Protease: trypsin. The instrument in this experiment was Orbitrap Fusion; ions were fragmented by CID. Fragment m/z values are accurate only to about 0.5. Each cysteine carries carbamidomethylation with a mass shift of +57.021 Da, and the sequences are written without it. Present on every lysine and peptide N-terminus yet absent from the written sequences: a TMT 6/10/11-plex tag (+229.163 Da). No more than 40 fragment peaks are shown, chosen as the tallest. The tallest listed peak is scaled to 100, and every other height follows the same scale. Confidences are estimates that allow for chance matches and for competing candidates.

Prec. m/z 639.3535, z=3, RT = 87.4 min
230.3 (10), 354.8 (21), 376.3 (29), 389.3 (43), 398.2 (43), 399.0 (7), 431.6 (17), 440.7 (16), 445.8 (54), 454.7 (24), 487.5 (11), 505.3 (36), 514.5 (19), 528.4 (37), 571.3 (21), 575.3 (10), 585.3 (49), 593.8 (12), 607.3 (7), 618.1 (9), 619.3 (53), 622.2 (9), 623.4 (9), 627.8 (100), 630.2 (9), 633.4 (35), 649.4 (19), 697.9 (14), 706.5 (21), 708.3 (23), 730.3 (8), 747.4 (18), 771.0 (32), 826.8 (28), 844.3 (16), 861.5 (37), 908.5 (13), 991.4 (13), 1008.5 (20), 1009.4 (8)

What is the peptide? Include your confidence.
{"PPFHSIFNQNEK": "99%"}

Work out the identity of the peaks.
354.8 → b4 2+
376.3 → y1
398.2 → b5 2+
445.8 → b6-H2O 2+
454.7 → b6 2+
505.3 → y2
528.4 → b7 2+
571.3 → b3
585.3 → b8 2+
619.3 → y3
633.4 → precursor-H2O 3+
649.4 → b9 2+
697.9 → b10-NH3 2+ or b10-H2O 2+
706.5 → b10 2+
708.3 → b4
730.3 → y4-NH3
747.4 → y4
771.0 → b11 2+
844.3 → y5-NH3
861.5 → y5
908.5 → b6
1008.5 → y6
1009.4 → y6 isotope